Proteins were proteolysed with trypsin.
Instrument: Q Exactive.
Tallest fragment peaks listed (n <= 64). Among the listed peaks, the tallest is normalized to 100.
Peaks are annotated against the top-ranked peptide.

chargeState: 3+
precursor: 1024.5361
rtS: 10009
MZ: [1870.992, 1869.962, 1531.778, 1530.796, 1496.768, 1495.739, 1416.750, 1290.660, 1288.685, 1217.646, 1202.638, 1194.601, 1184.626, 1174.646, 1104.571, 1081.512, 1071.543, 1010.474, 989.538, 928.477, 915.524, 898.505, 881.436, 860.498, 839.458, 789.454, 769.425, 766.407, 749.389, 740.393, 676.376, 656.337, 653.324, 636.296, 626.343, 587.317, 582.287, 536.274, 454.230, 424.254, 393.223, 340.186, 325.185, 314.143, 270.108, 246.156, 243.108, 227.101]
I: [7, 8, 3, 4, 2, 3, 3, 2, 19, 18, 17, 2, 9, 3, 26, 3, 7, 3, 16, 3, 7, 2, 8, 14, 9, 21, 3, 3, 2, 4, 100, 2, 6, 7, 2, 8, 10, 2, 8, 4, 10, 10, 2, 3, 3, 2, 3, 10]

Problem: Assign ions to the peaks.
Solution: PE internal = 227.101 | NQ internal = 243.108 | y2 = 246.156 | b3-H2O = 270.108 | NQA internal = 314.143 | PIN internal = 325.185 | IPE internal = 340.186 | y3 = 393.223 | PINV internal = 424.254 | PELN internal = 454.230 | b10-H2O++ = 536.274 | PELNQ internal = 582.287 | PINVY internal = 587.317 | b6 = 626.343 | PELNQA internal = 653.324 | y6 = 676.376 | b7 = 740.393 | y7 = 789.454 | b8 = 839.458 | y8 = 860.498 | y9 = 989.538 | b10-H2O = 1071.543 | y10 = 1104.571 | a11 = 1174.646 | b11-H2O = 1184.626 | b11 = 1202.638 | y11 = 1217.646 | y12 = 1288.685 | b24++ = 1290.660 | y13 = 1416.750 | y14 = 1530.796 | y17 = 1869.962

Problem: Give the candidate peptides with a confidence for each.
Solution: [Acetyl]-SSAKPINVYSIPELNQALDEALPSVFAR
Est. probability: 99%

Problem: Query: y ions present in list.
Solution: y2, y3, y6, y7, y8, y9, y10, y11, y12, y13, y14 and y17.

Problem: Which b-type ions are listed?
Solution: b6, b7, b8, b11 and b24.